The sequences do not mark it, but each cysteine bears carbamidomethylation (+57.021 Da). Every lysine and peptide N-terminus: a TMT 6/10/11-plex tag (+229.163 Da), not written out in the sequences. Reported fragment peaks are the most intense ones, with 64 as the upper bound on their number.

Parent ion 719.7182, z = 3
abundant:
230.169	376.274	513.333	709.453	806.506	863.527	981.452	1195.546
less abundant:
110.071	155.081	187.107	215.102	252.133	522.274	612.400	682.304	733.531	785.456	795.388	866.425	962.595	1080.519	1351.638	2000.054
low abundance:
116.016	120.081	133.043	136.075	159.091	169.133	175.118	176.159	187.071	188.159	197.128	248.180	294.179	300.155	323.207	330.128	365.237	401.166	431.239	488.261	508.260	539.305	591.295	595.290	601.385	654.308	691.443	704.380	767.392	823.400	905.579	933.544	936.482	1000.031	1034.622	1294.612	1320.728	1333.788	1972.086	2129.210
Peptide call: YECLADVDVGPPVHK, probability 99%
Mass error: -0.6 ppm; Backbone bonds with an ion: 13 of 14; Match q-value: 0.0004; Species: Nematostella vectensis; Stretches of unproven order: Y1-E2
Peak assignments:
- y5, 806.506
- y2, 513.333
- y4, 709.453
- b6, 981.452
- y1, 376.274
- intact tag, 230.169
- b8, 1195.546
- y6, 863.527
- b3, 682.304
- b4, 795.388
- b5, 866.425
- y3, 612.400
- y7, 962.595
- b2, 522.274
- internal GP, 155.081
- b10, 1351.638
- H immonium, 110.071
- internal DV, 215.102
- internal GPP, 252.133
- internal DV-CO, 187.107
- b7, 1080.519
- internal DVD, 330.128
- b9, 1294.612
- C(cam) immonium, 133.043
- internal PPV, 294.179
- a4, 767.392
- internal PV-CO, 169.133
- y4-H2O, 691.443
- a1, 365.237
- Y immonium, 136.075
- internal PV, 197.128
- internal AD, 187.071
- internal ADVD, 401.166
- internal LAD, 300.155
- a3, 654.308
- internal PPVH, 431.239

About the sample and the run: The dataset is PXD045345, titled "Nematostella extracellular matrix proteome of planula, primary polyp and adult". This sample is of Nematostella vectensis origin. Recorded for this sample: material: decellularized mesoglea (extracellular matrix). Digestion protease: trypsin. Note that the instrument was Q Exactive.